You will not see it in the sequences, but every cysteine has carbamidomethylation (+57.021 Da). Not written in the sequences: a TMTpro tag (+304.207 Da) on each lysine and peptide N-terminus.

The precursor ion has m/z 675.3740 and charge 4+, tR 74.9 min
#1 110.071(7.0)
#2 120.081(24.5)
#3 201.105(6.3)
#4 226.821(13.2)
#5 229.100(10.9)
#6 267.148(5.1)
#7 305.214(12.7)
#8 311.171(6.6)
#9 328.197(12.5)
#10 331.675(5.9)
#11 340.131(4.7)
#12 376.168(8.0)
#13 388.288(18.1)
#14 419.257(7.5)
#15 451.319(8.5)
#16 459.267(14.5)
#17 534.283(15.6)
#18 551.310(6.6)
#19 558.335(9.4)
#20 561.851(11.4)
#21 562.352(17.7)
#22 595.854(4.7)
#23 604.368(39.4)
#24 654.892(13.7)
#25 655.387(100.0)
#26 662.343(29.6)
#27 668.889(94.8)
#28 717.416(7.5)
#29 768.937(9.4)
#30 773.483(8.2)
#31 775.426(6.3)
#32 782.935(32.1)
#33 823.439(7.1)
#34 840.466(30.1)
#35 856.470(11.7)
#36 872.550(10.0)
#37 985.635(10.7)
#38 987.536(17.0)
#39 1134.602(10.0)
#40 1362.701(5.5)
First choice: NDQLKEPMFFGQPVNVAR [99%]
PTMs: only the fixed ones | Molecular formula: C109[13C]14H194N28[15N]4O33S | Share of listed intensity explained: 80% | Precursor neutral mass: 2697.467 Da | Residues whose order the peaks leave open: G11-Q12, N15-R18
Ions assigned: 120.081: immonium F | 201.105: internal-PM-CO | 229.100: internal-PM | 305.214: intact tag | 311.171: internal-PVN | 328.197: y6++ | 376.168: internal-PMF | 419.257: b1 | 459.267: y4 | 534.283: b2 | 558.335: y5 | 562.352: internal-KE | 595.854: b5-NH3++ | 604.368: b5++ | 655.387: y6 | 662.343: b3 | 668.889: b6++ | 717.416: b7++ | 775.426: b4 | 782.935: b8++ | 823.439: y8-NH3 | 840.466: y8 | 856.470: b9++ | 987.536: y9 | 1134.602: y10 | 1362.701: y12

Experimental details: Digestion of the proteins employed trypsin. Instrument of acquisition: Orbitrap Fusion Lumos.